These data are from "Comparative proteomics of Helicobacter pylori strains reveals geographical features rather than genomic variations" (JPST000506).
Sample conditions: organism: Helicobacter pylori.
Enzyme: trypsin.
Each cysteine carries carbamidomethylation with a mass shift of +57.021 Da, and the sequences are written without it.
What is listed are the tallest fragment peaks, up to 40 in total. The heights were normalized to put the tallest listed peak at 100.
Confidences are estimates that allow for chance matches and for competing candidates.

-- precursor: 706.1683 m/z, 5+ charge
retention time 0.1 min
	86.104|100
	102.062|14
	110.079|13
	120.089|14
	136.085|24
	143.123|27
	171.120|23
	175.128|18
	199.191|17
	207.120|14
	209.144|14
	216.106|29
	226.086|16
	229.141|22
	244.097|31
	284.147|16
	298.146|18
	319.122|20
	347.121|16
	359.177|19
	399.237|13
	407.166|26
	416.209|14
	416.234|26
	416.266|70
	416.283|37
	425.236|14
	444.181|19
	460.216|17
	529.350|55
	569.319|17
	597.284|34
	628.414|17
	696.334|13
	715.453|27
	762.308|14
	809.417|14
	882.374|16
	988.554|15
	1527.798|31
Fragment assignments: y4 416.266, y5 +L 529.350, y6 +V 628.414, y7 +S 715.453, y9 +CL 988.554, y14 1527.798, y4-17 399.237, PFNTH internal 597.284
Match: GLNEYAPFNTHVLEISLTPNRGDCLSVLGIAR (60%)